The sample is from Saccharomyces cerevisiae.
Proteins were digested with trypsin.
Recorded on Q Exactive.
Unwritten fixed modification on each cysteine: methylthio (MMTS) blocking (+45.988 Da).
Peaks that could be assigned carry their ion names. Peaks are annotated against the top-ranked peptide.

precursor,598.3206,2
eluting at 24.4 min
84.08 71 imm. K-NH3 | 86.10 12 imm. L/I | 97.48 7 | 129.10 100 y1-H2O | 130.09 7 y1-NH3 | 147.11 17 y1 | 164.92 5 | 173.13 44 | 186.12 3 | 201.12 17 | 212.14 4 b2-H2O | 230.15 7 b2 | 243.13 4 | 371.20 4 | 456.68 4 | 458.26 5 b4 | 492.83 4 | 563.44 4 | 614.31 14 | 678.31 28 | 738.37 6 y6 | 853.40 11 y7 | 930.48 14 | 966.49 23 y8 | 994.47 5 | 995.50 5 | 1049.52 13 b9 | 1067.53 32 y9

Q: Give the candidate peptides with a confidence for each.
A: KTLDENYGKK
Match confidence: 99%
Other contenders: nothing close

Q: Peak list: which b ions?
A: b2, b4 and b9.